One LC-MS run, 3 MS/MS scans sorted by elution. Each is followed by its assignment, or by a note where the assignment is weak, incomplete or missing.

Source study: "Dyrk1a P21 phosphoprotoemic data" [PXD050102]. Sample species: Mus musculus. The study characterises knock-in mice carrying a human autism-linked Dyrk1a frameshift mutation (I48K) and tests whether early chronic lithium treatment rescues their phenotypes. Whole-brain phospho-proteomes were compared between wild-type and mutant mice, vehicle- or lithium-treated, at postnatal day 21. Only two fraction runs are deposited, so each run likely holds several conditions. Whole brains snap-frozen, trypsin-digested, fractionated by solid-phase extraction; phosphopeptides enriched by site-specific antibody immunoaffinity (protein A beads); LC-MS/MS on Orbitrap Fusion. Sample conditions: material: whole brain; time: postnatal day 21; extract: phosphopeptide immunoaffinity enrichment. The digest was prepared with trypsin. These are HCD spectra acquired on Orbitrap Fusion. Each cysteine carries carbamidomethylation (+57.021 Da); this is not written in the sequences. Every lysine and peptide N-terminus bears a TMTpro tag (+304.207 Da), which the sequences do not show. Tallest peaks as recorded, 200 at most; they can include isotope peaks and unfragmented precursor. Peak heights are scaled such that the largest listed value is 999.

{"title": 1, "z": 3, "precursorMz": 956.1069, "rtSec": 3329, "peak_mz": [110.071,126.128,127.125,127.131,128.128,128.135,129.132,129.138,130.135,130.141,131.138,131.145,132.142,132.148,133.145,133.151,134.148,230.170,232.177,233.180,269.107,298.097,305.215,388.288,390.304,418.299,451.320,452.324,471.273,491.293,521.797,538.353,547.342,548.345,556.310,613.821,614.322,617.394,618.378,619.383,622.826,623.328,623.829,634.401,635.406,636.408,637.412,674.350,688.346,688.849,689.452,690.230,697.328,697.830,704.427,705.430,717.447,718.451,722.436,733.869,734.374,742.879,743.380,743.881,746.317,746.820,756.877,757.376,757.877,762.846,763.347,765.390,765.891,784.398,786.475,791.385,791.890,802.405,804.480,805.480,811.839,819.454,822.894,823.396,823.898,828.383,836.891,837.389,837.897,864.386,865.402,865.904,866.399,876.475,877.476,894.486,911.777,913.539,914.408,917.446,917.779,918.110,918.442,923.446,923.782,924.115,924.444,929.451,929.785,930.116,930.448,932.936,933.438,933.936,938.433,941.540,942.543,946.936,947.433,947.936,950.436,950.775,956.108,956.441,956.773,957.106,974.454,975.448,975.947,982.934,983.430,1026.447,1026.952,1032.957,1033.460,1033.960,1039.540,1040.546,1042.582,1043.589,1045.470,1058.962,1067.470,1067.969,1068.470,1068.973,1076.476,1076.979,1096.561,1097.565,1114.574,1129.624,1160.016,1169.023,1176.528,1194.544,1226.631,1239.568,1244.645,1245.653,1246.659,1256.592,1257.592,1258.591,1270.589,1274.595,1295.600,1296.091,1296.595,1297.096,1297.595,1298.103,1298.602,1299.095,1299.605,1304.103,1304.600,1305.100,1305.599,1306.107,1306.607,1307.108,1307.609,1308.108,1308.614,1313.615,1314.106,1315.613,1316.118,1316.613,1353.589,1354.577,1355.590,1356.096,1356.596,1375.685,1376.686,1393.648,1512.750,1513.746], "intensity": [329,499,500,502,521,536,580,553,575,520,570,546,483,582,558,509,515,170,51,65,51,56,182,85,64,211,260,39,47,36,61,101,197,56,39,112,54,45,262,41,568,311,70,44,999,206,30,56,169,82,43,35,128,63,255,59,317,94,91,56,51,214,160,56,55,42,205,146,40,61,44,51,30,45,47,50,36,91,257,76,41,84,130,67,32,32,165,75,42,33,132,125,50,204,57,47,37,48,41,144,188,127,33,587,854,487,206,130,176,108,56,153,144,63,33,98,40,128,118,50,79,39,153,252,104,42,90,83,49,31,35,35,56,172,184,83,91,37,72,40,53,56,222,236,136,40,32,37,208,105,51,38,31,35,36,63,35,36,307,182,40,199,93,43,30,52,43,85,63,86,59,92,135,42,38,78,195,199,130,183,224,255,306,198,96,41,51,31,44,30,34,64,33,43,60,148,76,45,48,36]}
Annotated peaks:
| m/z | ion |
|---|---|
| 110.071 | imm(H) |
| 126.128 | tag reporter |
| 127.125 | tag reporter |
| 127.131 | tag reporter |
| 128.128 | tag reporter |
| 128.135 | tag reporter |
| 129.132 | tag reporter |
| 129.138 | tag reporter |
| 130.135 | tag reporter |
| 130.141 | tag reporter |
| 131.138 | tag reporter |
| 131.145 | tag reporter |
| 132.142 | tag reporter |
| 132.148 | tag reporter |
| 133.145 | tag reporter |
| 133.151 | tag reporter |
| 134.148 | tag reporter |
| 269.107 | int MH |
| 298.097 | int HC |
| 305.215 | tag ion |
| 390.304 | a1 |
| 418.299 | b1 |
| 451.320 | y1 |
| 452.324 | y1 isotope |
| 471.273 | b6(2+) |
| 521.797 | b7(2+) |
| 538.353 | y2 |
| 547.342 | b2 |
| 548.345 | b2 isotope |
| 556.310 | b8-H2O(2+) |
| 613.821 | b9-H2O(2+) |
| 614.322 | b9-H2O(2+) isotope |
| 617.394 | y3-H2O |
| 618.378 | b3 |
| 619.383 | b3 isotope |
| 622.826 | b9(2+) |
| 623.328 | b9(2+) isotope |
| 623.829 | b9(2+) 2nd isotope |
| 635.406 | y3 |
| 636.408 | y3 isotope |
| 637.412 | y3 2nd isotope |
| 688.346 | b10(2+) |
| 688.849 | b10(2+) isotope |
| 689.452 | a4 |
| 697.328 | y10-H3PO4(2+) |
| 697.830 | y10-H3PO4(2+) isotope |
| 704.427 | y4-H3PO4 |
| 705.430 | y4-H3PO4 isotope |
| 717.447 | b4 |
| 718.451 | b4 isotope |
| 746.317 | y10(2+) |
| 746.820 | y10(2+) isotope |
| 756.877 | b11(2+) |
| 757.376 | b11(2+) isotope |
| 757.877 | b11(2+) 2nd isotope |
| 762.846 | y11-H3PO4(2+) |
| 763.347 | y11-H3PO4(2+) isotope |
| 784.398 | y4-H2O |
| 786.475 | b5-H2O |
| 802.405 | y4 |
| 804.480 | b5 |
| 805.480 | b5 isotope |
| 811.839 | y11(2+) |
| 819.454 | y5-H3PO4 |
| 836.891 | b12(2+) |
| 837.389 | b12(2+) isotope |
| 837.897 | b12(2+) 2nd isotope |
| 865.402 | b13(2+) |
| 865.904 | b13(2+) isotope |
| 866.399 | b13(2+) 2nd isotope |
| 876.475 | y6-H3PO4 |
| 877.476 | y6-H3PO4 isotope |
| 913.539 | a6 |
| 914.408 | y14-H3PO4(2+) |
| 923.446 | precursor-H3PO4(3+) |
| 923.782 | precursor-H3PO4(3+) isotope |
| 924.115 | precursor-H3PO4(3+) 2nd isotope |
| 924.444 | precursor-H3PO4(3+) 3rd isotope |
| 941.540 | b6 |
| 942.543 | b6 isotope |
| 946.936 | b14(2+) |
| 947.433 | b14(2+) isotope |
| 947.936 | b14(2+) 2nd isotope |
| 950.436 | precursor-NH3(3+) |
| 950.775 | precursor-NH3(3+) isotope |
| 956.108 | precursor(3+) |
| 956.441 | precursor(3+) isotope |
| 956.773 | precursor(3+) 2nd isotope |
| 957.106 | precursor(3+) 3rd isotope |
| 974.454 | y6 |
| 982.934 | y15-H3PO4(2+) |
| 983.430 | y15-H3PO4(2+) isotope |
| 1026.447 | y16-H3PO4(2+) |
| 1026.952 | y16-H3PO4(2+) isotope |
| 1032.957 | b16(2+) |
| 1033.460 | b16(2+) isotope |
| 1033.960 | b16(2+) 2nd isotope |
| 1039.540 | y7-H3PO4 |
| 1040.546 | y7-H3PO4 isotope |
| 1042.582 | b7 |
| 1043.589 | b7 isotope |
| 1067.470 | b17-H3PO4(2+) |
| 1067.969 | b17-H3PO4(2+) isotope |
| 1068.470 | b17-H3PO4(2+) 2nd isotope |
| 1068.973 | b17-H3PO4(2+) 3rd isotope |
| 1096.561 | y8-H3PO4 |
| 1097.565 | y8-H3PO4 isotope |
| 1129.624 | b8 |
| 1176.528 | y8-H2O |
| 1194.544 | y8 |
| 1226.631 | b9-H2O |
| 1244.645 | b9 |
| 1245.653 | b9 isotope |
| 1246.659 | b9 2nd isotope |
| 1256.592 | y9-H3PO4 |
| 1257.592 | y9-H3PO4 isotope |
| 1258.591 | y9-H3PO4 2nd isotope |
| 1354.577 | y9 |
| 1355.590 | y9 isotope |
| 1375.685 | b10 |
| 1376.686 | b10 isotope |
| 1393.648 | y10-H3PO4 |
| 1512.750 | b11 |
| 1513.746 | b11 isotope |
Assignment: LEAVSHTSDMHCGYGDS(ph)PSK (99%)
Modifications: phosphorylation on S17; Theoretical neutral mass: 2865.2960 Da; Error: +1.0 ppm

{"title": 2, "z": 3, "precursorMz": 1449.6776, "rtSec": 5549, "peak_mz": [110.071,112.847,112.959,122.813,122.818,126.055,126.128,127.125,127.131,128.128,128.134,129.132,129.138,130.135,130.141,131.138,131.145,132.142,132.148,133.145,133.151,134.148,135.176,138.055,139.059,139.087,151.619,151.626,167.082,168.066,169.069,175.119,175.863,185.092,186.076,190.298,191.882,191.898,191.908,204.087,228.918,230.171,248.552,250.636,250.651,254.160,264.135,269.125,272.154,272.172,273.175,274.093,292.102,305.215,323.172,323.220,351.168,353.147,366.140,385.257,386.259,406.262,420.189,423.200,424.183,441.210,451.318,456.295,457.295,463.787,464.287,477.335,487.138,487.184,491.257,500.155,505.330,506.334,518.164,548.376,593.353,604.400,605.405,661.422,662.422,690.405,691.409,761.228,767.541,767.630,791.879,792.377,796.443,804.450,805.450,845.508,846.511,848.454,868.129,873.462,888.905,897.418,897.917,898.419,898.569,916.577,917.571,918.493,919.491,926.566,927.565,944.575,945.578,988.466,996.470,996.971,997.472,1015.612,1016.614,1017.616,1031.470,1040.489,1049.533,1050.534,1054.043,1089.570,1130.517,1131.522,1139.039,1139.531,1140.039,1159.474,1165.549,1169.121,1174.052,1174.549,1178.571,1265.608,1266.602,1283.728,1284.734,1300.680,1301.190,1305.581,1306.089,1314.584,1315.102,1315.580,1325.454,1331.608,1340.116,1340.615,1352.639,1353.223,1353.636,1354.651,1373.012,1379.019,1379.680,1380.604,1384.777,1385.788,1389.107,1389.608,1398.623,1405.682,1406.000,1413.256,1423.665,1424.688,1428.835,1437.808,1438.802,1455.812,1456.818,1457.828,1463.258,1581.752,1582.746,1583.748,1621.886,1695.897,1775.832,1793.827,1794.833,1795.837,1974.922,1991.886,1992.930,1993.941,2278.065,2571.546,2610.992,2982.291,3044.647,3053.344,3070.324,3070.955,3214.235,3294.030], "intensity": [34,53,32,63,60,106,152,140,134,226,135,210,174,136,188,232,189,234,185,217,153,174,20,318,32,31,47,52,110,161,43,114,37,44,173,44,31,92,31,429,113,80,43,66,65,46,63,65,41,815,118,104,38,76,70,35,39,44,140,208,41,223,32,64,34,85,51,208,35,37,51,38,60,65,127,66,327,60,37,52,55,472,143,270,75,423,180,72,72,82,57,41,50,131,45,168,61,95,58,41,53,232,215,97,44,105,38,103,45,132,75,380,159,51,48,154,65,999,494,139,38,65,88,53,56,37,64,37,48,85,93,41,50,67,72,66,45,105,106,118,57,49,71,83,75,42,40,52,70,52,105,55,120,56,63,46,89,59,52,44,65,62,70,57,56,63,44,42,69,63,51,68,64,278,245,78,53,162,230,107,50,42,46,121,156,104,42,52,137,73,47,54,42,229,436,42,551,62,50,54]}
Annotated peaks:
| m/z | ion |
|---|---|
| 110.071 | imm(H) |
| 126.128 | tag reporter |
| 127.125 | tag reporter |
| 127.131 | tag reporter |
| 128.128 | tag reporter |
| 128.134 | tag reporter |
| 129.132 | tag reporter |
| 129.138 | tag reporter |
| 130.135 | tag reporter |
| 130.141 | tag reporter |
| 131.138 | tag reporter |
| 131.145 | tag reporter |
| 132.142 | tag reporter |
| 132.148 | tag reporter |
| 133.145 | tag reporter |
| 133.151 | tag reporter |
| 134.148 | tag reporter |
| 167.082 | int PS-H2O |
| 175.119 | y1 |
| 185.092 | int PS |
| 254.160 | y2-H2O |
| 269.125 | int PGN |
| 272.172 | y2 |
| 273.175 | y2 isotope |
| 305.215 | tag ion |
| 385.257 | y3 |
| 386.259 | y3 isotope |
| 406.262 | b1 |
| 441.210 | int PGNTA |
| 456.295 | y4 |
| 457.295 | y4 isotope |
| 477.335 | a2 |
| 505.330 | b2 |
| 506.334 | b2 isotope |
| 593.353 | y5 |
| 604.400 | b3 |
| 605.405 | b3 isotope |
| 661.422 | b4 |
| 662.422 | b4 isotope |
| 690.405 | y6 |
| 691.409 | y6 isotope |
| 804.450 | y7 |
| 805.450 | y7 isotope |
| 845.508 | b6 |
| 846.511 | b6 isotope |
| 888.905 | y17-NH3(2+) |
| 897.418 | y17(2+) |
| 897.917 | y17(2+) isotope |
| 898.419 | y17(2+) 2nd isotope |
| 916.577 | a7 |
| 918.493 | y8 |
| 919.491 | y8 isotope |
| 926.566 | b7-H2O |
| 927.565 | b7-H2O isotope |
| 944.575 | b7 |
| 945.578 | b7 isotope |
| 1015.612 | b8 |
| 1016.614 | b8 isotope |
| 1017.616 | b8 2nd isotope |
| 1049.533 | y9 |
| 1050.534 | y9 isotope |
| 1178.571 | y10 |
| 1265.608 | y11 |
| 1266.602 | y11 isotope |
| 1283.728 | b11 |
| 1284.734 | b11 isotope |
| 1305.581 | y25-H2O(2+) |
| 1306.089 | y25-H2O(2+) isotope |
| 1314.584 | y25(2+) |
| 1352.639 | y12 |
| 1353.636 | y12 isotope |
| 1354.651 | y12 2nd isotope |
| 1384.777 | b12 |
| 1385.788 | b12 isotope |
| 1423.665 | y13 |
| 1437.808 | b13-H2O |
| 1438.802 | b13-H2O isotope |
| 1455.812 | b13 |
| 1456.818 | b13 isotope |
| 1457.828 | b13 2nd isotope |
| 1581.752 | y15 |
| 1582.746 | y15 isotope |
| 1583.748 | y15 2nd isotope |
| 1621.886 | b15-H3PO4 |
| 1793.827 | y17 |
| 1794.833 | y17 isotope |
| 1795.837 | y17 2nd isotope |
Assignment: TVVGPSVAPGNTAPS(ph)PSSPTSPT(ph)PDGTASSEMNNPHAIPR (15%) or TVVGPSVAPGNTAPS(ph)PSS(ph)PTSPTPDGTASSEMNNPHAIPR (15%) or TVVGPSVAPGNTAPS(ph)PSSPTS(ph)PTPDGTASSEMNNPHAIPR (15%) or TVVGPSVAPGNTAPSPSSPTS(ph)PT(ph)PDGTASSEMNNPHAIPR (10%)

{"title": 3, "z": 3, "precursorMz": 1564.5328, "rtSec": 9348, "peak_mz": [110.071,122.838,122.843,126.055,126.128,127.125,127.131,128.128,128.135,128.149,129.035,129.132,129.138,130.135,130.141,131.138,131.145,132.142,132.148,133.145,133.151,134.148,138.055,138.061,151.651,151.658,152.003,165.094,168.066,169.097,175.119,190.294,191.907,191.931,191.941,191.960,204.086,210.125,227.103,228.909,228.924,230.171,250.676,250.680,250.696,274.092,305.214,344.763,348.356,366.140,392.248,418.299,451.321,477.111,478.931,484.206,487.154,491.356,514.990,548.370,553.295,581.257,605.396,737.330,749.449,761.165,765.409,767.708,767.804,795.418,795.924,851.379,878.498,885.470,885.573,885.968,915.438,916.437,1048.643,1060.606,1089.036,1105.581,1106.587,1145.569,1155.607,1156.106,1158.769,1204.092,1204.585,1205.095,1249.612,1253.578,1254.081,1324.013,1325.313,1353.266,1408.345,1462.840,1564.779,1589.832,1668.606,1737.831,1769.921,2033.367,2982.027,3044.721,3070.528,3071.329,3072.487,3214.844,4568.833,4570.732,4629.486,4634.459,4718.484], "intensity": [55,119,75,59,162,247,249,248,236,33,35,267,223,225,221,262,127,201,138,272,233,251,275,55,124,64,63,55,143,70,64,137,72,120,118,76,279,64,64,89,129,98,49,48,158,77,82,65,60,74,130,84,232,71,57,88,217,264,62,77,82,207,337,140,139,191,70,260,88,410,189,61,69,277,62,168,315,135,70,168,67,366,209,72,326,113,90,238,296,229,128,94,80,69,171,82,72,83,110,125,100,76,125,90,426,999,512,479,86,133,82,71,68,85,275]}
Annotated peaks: no ion series assigned
Assignment: no peptide assigned